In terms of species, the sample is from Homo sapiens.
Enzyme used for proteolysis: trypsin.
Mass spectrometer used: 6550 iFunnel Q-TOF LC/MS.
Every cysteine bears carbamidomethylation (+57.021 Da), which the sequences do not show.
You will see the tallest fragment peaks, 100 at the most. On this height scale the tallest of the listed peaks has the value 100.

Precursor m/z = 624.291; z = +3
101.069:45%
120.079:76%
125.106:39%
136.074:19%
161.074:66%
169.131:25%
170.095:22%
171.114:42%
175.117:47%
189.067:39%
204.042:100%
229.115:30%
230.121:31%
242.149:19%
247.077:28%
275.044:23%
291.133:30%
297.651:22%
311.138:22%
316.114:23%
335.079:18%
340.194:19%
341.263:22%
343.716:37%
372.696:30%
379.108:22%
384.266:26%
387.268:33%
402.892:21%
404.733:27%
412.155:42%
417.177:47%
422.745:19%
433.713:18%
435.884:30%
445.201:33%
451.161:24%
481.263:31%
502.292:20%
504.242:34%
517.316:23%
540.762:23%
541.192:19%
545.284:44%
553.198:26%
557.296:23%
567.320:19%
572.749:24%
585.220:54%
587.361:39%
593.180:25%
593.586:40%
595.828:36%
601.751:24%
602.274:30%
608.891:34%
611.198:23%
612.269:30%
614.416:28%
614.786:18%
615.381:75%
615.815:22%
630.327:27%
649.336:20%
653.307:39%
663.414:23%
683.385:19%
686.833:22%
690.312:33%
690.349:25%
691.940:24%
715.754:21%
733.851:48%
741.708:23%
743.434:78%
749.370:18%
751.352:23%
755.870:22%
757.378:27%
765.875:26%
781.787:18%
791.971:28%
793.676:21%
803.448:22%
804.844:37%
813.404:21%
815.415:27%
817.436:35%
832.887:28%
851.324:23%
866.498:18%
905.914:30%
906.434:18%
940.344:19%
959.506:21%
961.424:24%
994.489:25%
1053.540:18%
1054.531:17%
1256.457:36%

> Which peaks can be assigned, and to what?
y7 at 743.434, Imm-F at 120.079, y5 at 615.381, a2 at 161.074, b4 at 417.177, y1 at 175.117, y10-NH3++ at 545.284, y12-H2O++ at 653.307, b2 at 189.067, y6++ at 343.716, b12 at 1256.457, y3 at 387.268, y15-H2O++ at 832.887, y9 at 959.506, y4 at 502.292, internal GAL at 242.149, y8++ at 422.745

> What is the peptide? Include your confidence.
GMLDMCGFDTGALDVIR
Probability correct: 0.99

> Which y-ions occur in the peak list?
y1, y3, y4, y5, y6, y7, y8 and y9.

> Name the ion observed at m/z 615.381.
The annotation at m/z 615.381 is y5, which stands for the last 5 residues (LDVIR), charge 1+.